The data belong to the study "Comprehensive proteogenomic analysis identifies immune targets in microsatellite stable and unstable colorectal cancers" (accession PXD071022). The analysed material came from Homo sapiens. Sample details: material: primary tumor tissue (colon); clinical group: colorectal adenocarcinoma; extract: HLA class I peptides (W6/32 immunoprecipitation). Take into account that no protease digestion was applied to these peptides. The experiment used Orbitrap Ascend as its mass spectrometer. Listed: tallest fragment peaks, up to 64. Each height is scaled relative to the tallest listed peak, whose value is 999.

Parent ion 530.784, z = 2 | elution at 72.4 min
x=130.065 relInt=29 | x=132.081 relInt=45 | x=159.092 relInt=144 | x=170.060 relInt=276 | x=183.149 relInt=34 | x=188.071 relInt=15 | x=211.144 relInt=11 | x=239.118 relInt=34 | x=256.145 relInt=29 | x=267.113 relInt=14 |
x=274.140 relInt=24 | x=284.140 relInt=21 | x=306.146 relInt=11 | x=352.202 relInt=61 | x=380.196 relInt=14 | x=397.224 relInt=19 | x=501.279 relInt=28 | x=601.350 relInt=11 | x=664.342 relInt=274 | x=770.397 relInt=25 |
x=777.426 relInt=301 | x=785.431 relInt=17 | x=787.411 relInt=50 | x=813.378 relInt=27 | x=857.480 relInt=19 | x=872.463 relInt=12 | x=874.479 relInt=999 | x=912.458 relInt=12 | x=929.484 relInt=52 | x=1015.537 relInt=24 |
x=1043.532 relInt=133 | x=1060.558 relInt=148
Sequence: WPLYRAPSA - 99%
PTMs: none; Calculated mass: 1059.5502 Da; Explained intensity: 71%; Cleavages seen: 5 of 8; Organism: Homo sapiens
Fragment annotation: 159.092 (Imm-W), 183.149 (int. PL-CO), 211.144 (int. PL), 256.145 (a(2)), 274.140 (y(3)), 284.140 (b(2)), 397.224 (b(3)), 501.279 (y(5)), 601.350 (int. PLYRA), 664.342 (y(6)), 770.397 (b(6)-NH3), 777.426 (y(7)), 874.479 (y(8)), 1060.558 (precursor)